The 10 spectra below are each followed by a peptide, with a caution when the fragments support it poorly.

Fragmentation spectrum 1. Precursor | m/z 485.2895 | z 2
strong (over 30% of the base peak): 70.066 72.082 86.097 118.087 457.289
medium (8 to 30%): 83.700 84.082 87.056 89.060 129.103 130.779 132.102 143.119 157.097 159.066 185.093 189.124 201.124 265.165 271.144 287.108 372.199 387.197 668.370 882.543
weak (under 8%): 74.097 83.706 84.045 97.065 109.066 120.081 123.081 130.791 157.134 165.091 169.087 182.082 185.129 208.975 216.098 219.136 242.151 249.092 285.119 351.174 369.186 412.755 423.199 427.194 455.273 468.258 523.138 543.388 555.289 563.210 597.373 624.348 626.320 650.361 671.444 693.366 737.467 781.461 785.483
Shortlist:
* SPNQKLLAV - 0.99
Formula: C43H76N12O13
Calculated monoisotopic mass: 968.5655 Da
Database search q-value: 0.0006
Source protein: WD repeat-containing protein 3 (WDR3, Q9UNX4)
Protein positions: 558-566
Species: Homo sapiens
Residues the ladder does not order: none
Peak labels:
imm. L/I: 86.097
imm. P: 70.066
imm. V: 72.082
y1: 118.087
y2: 189.124
a2: 157.097
imm. K-NH3: 84.082
a3: 271.144
imm. N: 87.056
b6: 668.370
b2: 185.093
y8: 882.543
internal-LA: 185.129
imm. Q-NH3: 84.045
b4: 427.194
y7: 785.483
b7: 781.461
b6-H2O: 650.361
internal-PNQK: 468.258
internal-LA-CO: 157.134
y5: 543.388
b5: 555.289
y6: 671.444

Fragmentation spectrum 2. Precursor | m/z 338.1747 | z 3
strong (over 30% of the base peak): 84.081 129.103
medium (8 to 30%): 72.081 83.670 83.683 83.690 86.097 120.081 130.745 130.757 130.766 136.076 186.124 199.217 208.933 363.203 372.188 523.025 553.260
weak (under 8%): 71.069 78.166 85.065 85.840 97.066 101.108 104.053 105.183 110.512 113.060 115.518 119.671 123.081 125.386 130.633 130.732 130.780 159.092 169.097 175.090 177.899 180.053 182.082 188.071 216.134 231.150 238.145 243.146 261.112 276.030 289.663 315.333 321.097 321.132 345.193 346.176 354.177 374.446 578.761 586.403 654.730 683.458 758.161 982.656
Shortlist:
* KSFPGGKEY - 0.90
Formula: C47H69N11O14
Calculated monoisotopic mass: 1011.5025 Da
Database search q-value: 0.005
Residues the ladder does not order: K1-S2, G5-E8
Peak labels:
imm. K-NH3: 84.081
b3: 363.203
imm. F: 120.081
y5: 553.260
imm. Y: 136.076
b3-H2O: 345.193
b2: 216.134
y1: 182.082
b3-NH3: 346.176
a1: 101.108

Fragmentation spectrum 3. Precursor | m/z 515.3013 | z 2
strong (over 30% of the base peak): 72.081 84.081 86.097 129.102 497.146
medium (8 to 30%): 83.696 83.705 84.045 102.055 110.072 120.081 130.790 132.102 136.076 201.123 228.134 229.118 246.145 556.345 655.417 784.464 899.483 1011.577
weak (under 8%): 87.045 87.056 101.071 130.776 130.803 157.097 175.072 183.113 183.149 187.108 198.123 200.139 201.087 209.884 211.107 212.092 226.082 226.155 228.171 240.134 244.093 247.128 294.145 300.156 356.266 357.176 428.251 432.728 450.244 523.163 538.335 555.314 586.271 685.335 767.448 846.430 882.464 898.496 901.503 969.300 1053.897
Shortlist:
* KVKELGENL - 0.75
* KIKEGVENL - 0.25
Peak labels, assuming the first:
imm. K-NH3: 84.081
imm. L/I: 86.097
imm. V: 72.081
y2-NH3: 229.118
y1: 132.102
b7: 784.464
imm. E: 102.055
y2: 246.145
b6: 655.417
imm. E-H2O: 84.045
y2-H2O: 228.134
imm. N: 87.056
b8: 898.496
b2: 228.171
y3-H2O: 357.176
internal-KELG: 428.251
y8: 901.503
b3: 356.266
internal-ELG: 300.156

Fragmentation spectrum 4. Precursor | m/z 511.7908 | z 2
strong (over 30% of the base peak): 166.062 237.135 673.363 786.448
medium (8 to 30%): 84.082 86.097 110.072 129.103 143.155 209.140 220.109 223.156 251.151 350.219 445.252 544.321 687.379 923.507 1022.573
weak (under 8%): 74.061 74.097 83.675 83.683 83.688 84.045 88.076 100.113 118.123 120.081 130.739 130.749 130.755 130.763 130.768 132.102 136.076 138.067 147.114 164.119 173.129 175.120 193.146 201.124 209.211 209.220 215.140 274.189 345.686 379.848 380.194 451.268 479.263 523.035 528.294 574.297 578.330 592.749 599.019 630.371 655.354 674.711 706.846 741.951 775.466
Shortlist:
* VHIEVGNRV - 0.99
Formula: C44H75N15O13
Calculated monoisotopic mass: 1021.5669 Da
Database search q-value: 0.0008
Source protein: TATA-binding protein-associated factor 172 (BTAF1, O14981)
Protein positions: 788-796
Species: Homo sapiens
Residues the ladder does not order: G6-N7, R8-V9
Peak labels:
y7: 786.448
b2: 237.135
y6: 673.363
y8: 923.507
y5: 544.321
b3: 350.219
imm. H: 110.072
a2: 209.140
imm. L/I: 86.097
prec: 1022.573
y4: 445.252
internal-HI-CO: 223.156
internal-HI: 251.151
b4: 479.263
y6-H2O: 655.354
internal-HIE: 380.194
imm. E-H2O: 84.045
b5: 578.330
a4: 451.268
y2: 274.189

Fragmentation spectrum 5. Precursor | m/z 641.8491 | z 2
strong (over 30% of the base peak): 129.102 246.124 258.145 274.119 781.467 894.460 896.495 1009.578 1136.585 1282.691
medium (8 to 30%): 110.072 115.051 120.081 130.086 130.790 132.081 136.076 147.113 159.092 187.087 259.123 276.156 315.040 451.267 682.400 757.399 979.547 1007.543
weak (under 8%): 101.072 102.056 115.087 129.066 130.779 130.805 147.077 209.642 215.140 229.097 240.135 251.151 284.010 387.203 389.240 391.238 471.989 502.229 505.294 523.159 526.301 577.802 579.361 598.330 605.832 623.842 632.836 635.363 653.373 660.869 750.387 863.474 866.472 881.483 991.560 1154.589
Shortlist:
* SWLDVRHIEK - 0.99
Formula: C58H91N17O16
Calculated monoisotopic mass: 1281.6830 Da
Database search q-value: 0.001
Source protein: Interleukin-1 receptor-associated kinase 3 (IRAK3, Q9Y616)
Protein positions: 51-60
Species: Homo sapiens
Residues the ladder does not order: none
Peak labels:
prec: 1282.691
b2: 274.119
y8: 1009.578
a2: 246.124
y7: 896.495
y1-H2O: 129.102
y6: 781.467
b7: 894.460
b9: 1136.585
y2-H2O: 258.145
imm. H: 110.072
b8: 1007.543
y1: 147.113
y2: 276.156
a8: 979.547
b6: 757.399
y1-NH3: 130.086
y5: 682.400
imm. W: 159.092
b4: 502.229
y8²⁺: 505.294
y8-H2O: 991.560
imm. E: 102.056
y3: 389.240
y4: 526.301
y6²⁺: 391.238
internal-HI: 251.151
y9²⁺: 598.330
b3: 387.203

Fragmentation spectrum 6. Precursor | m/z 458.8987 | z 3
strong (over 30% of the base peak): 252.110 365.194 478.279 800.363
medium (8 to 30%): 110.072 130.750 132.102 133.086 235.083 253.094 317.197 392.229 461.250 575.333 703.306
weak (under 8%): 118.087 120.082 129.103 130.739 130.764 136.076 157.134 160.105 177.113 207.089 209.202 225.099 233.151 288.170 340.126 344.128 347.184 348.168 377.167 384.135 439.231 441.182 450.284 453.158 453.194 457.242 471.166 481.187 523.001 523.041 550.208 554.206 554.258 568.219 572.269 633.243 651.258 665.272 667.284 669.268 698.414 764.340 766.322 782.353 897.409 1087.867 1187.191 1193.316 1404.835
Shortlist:
* NHILPPMDHSTI - 0.99
Formula: C60H95N17O18S
Calculated monoisotopic mass: 1373.6762 Da
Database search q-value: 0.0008
Source protein: Calponin-2 (CNN2, Q99439)
Protein positions: 195-206
Species: Homo sapiens
Residues the ladder does not order: N1-H2, H9-S10
Peak labels:
b4: 478.279
b3: 365.194
b2: 252.110
y7: 800.363
imm. H: 110.072
y1: 132.102
y6: 703.306
internal-DH: 253.094
b2-NH3: 235.083
b5: 575.333
b4-NH3: 461.250
y7-H2O: 782.353
b3-NH3: 348.168
internal-PMDH: 481.187
y4: 457.242
internal-HS: 225.099
internal-PMDHS: 568.219
y5: 572.269
internal-PPMD: 441.182
b3-H2O: 347.184
internal-DHS: 340.126
internal-MDHS: 471.166
internal-MDH: 384.135
internal-PMDHST: 669.268
a4: 450.284
y8: 897.409
b5²⁺: 288.170
internal-PMD: 344.128
y4-H2O: 439.231
y2: 233.151
internal-PPMDHS: 665.272
internal-HS-H2O: 207.089
y5-H2O: 554.258

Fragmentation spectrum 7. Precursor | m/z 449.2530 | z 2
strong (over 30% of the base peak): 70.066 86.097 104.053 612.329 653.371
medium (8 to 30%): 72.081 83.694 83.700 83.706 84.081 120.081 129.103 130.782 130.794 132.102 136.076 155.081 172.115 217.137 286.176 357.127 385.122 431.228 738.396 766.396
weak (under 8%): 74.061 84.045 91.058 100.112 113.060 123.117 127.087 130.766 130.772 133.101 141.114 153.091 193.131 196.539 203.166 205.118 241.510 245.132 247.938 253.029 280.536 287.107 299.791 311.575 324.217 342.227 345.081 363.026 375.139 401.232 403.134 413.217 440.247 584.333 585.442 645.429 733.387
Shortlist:
* MLRGPGPGL - 0.98
Formula: C39H68N12O10S
Calculated monoisotopic mass: 896.4902 Da
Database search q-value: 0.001
Source protein: Fibronectin (FN1, P02751)
Protein positions: 1-9
Species: Homo sapiens
Residues the ladder does not order: M1-L2, P5-G6, P7-G8
Peak labels:
imm. P: 70.066
imm. L/I: 86.097
b6: 612.329
imm. M: 104.053
y7: 653.371
y1: 132.102
a2: 217.137
y3: 286.176
internal-GP: 155.081
b8: 766.396
a6: 584.333
internal-GP-CO: 127.087
y5: 440.247
b3: 401.232
b2: 245.132

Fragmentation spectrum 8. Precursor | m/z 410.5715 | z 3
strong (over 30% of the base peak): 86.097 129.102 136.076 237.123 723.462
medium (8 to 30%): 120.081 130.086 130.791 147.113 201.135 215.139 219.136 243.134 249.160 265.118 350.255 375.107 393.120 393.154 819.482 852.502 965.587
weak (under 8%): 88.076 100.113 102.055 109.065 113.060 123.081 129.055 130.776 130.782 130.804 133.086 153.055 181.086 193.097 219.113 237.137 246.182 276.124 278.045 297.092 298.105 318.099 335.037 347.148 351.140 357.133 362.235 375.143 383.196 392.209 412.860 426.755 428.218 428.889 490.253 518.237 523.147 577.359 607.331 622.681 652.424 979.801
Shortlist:
* TYLEAHRIVK - 0.99
Formula: C56H92N16O15
Calculated monoisotopic mass: 1228.6928 Da
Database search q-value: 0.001
Source protein: DNA replication licensing factor MCM7 (MCM7, P33993)
Protein positions: 296-305
Species: Homo sapiens
Residues the ladder does not order: T1-Y2, H6-I8
Peak labels:
a2: 237.123
imm. L/I: 86.097
imm. Y: 136.076
y6: 723.462
y1-H2O: 129.102
y8: 965.587
y7: 852.502
y1-NH3: 130.086
y1: 147.113
internal-LE: 243.134
internal-LE-CO: 215.139
b2: 265.118
y6²⁺: 362.235
y5: 652.424
imm. E: 102.055
y7²⁺: 426.755
y2: 246.182

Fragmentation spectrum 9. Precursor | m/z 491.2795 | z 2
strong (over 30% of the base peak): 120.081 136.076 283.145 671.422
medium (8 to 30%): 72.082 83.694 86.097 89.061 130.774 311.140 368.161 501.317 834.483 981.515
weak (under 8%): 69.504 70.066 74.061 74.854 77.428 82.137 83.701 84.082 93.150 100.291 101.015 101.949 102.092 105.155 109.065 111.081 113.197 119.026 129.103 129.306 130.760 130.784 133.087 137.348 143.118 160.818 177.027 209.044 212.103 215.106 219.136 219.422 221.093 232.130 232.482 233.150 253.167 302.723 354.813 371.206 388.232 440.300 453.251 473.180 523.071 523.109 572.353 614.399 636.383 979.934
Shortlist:
* FYGIIRNV - 0.99
Formula: C47H72N12O11
Calculated monoisotopic mass: 980.5444 Da
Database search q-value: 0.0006
Source protein: DNA-dependent protein kinase catalytic subunit (PRKDC, P78527)
Protein positions: 345-352
Species: Homo sapiens
Residues the ladder does not order: N7-V8
Peak labels:
imm. F: 120.081
y6: 671.422
imm. Y: 136.076
a2: 283.145
y4: 501.317
imm. L/I: 86.097
y7: 834.483
imm. V: 72.082
b2: 311.140
b3: 368.161
y5: 614.399
y3: 388.232
internal-GIIR: 440.300
internal-YG: 221.093
y3-NH3: 371.206
y2: 232.130
y2-NH3: 215.106

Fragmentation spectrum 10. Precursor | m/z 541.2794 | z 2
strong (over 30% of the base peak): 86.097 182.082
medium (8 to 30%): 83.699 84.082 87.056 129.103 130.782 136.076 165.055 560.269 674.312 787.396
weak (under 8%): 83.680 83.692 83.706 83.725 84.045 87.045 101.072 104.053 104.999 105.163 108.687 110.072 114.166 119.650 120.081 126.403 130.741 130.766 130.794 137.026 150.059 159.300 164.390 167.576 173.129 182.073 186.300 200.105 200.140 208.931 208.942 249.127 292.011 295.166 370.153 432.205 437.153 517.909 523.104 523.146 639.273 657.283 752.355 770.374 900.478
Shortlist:
* KSDTQNLLY - 0.99
Formula: C47H76N12O17
Calculated monoisotopic mass: 1080.5451 Da
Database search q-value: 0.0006
Source protein: Exostosin-like 3 (EXTL3, O43909)
Protein positions: 281-289
Species: Homo sapiens
Residues the ladder does not order: K1-T4
Peak labels:
imm. L/I: 86.097
y1: 182.082
b6: 674.312
b7: 787.396
imm. K-NH3: 84.082
imm. Y: 136.076
b5: 560.269
imm. N: 87.056
b6-NH3: 657.283
y2: 295.166
imm. Q-NH3: 84.045
b8: 900.478
b7-NH3: 770.374
b4: 432.205
imm. Q: 101.072

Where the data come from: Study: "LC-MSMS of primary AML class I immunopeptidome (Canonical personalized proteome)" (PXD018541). Organism: Homo sapiens. Protease: none. Spectra from Q Exactive HF.